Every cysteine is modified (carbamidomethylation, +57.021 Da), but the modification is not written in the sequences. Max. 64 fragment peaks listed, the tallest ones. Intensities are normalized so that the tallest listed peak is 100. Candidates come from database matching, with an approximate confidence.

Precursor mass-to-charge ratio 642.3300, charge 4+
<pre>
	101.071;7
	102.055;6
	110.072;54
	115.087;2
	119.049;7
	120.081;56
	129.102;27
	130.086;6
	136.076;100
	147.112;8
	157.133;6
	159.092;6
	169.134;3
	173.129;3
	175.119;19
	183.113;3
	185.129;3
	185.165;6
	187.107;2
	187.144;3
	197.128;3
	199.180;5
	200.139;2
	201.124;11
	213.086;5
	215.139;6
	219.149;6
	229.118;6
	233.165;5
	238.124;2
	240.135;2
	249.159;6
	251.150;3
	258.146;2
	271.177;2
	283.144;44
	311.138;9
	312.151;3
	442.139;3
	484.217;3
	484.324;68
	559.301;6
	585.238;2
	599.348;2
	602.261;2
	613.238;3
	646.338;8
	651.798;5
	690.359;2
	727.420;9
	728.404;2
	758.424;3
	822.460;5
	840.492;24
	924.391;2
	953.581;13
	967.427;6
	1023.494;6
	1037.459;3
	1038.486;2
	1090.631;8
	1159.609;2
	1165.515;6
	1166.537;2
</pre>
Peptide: YFVESCHPDVIQHLLQDPVIR at M+1
Match probability: 0.90
Elemental formula: C116H177N31O33S
Explained intensity: 70%
Bonds covered: 8 of 20
Protein match: General transcription and DNA repair factor IIH helicase/translocase subunit XPB (ERCC3, P19447)
Organism: Homo sapiens
Order not fixed by the main ion series: Y1-F2, V3-Q12, P18-I20
Peaks accounted for:
<pre>
	101.071;7 <imm Q>
	102.055;6 <imm E>
	110.072;54 <imm H>
	115.087;2 <?>
	119.049;7 <?>
	120.081;56 <imm F>
	129.102;27 <?>
	130.086;6 <?>
	136.076;100 <imm Y>
	147.112;8 <?>
	157.133;6 <?>
	159.092;6 <?>
	169.134;3 <PV-CO internal>
	173.129;3 <?>
	175.119;19 <y1>
	183.113;3 <?>
	185.129;3 <?>
	185.165;6 <?>
	187.107;2 <?>
	187.144;3 <?>
	197.128;3 <PV internal>
	199.180;5 <?>
	200.139;2 <?>
	201.124;11 <VE-CO internal>
	213.086;5 <PD internal>
	215.139;6 <?>
	219.149;6 <?>
	229.118;6 <VE internal>
	233.165;5 <?>
	238.124;2 <?>
	240.135;2 <?>
	249.159;6 <?>
	251.150;3 <HL internal>
	258.146;2 <?>
	271.177;2 <y2-NH3>
	283.144;44 <a2>
	311.138;9 <b2>
	312.151;3 <?>
	442.139;3 <?>
	484.217;3 <?>
	484.324;68 <y4>
	559.301;6 <?>
	585.238;2 <?>
	599.348;2 <y5>
	602.261;2 <?>
	613.238;3 <?>
	646.338;8 <?>
	651.798;5 <?>
	690.359;2 <PDVIQH internal>
	727.420;9 <y6>
	728.404;2 <?>
	758.424;3 <?>
	822.460;5 <?>
	840.492;24 <y7>
	924.391;2 <?>
	953.581;13 <y8>
	967.427;6 <?>
	1023.494;6 <?>
	1037.459;3 <?>
	1038.486;2 <?>
	1090.631;8 <y9>
	1159.609;2 <?>
	1165.515;6 <?>
	1166.537;2 <?>
</pre>

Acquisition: Sample species: Homo sapiens. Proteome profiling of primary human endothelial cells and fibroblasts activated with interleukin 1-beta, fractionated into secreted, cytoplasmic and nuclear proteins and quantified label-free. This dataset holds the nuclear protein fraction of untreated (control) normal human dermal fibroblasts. Conditions of this sample: material: primary fibroblasts; treatment: untreated control; extract: nuclear protein fraction; method: LC-MS/MS Q Exactive, data-dependent, label-free. Proteins were cut into peptides with trypsin. MS2 fragmentation method: HCD.